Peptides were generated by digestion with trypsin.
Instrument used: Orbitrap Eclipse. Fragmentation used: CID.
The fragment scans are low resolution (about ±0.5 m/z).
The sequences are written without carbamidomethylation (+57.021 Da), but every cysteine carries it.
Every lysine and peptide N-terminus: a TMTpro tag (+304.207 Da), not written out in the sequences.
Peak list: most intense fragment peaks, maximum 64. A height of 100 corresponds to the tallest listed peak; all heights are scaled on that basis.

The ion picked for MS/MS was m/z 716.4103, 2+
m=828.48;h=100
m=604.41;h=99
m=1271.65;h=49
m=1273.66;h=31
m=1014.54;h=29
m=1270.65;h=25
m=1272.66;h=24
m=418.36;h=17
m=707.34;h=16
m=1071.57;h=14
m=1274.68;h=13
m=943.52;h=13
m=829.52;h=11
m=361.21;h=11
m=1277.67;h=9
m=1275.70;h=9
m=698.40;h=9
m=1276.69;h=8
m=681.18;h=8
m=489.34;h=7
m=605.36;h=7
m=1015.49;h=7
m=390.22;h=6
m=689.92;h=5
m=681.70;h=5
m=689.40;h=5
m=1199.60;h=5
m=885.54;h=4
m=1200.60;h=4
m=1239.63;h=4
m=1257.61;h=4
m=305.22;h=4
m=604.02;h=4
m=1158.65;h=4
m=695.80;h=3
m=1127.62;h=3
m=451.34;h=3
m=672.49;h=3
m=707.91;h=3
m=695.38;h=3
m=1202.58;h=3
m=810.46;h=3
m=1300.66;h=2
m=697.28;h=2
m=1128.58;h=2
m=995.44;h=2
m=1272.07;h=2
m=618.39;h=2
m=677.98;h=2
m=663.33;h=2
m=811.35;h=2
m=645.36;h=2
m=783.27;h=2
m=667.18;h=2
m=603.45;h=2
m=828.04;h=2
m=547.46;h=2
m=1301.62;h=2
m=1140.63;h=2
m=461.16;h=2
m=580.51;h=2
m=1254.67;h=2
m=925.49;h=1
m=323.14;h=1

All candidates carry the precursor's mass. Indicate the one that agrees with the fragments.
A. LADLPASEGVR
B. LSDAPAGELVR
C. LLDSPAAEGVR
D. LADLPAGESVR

(D)
Ion matches (b and y): 11 for A, 5 for B, 5 for C and 13 for D.

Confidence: 99%
Fragment assignments: 361.21 (y(3)); 828.48 (y(8)); 943.52 (y(9)); 1014.54 (y(10)); 418.36 (b(1)); 489.34 (b(2)); 604.41 (b(3)); 885.54 (b(6)); 1071.57 (b(8)); 1158.65 (b(9)); 1257.61 (b(10)); 698.40 (y(7)-NH3); 810.46 (y(8)-H2O); 1140.63 (b(9)-H2O); 1239.63 (b(10)-H2O); 390.22 (a(1)); 689.40 (a(4)); 707.34 (p-H2O^2); 605.36 (b(3) M+1); 829.52 (y(8) M+1); 1015.49 (y(10) M+1)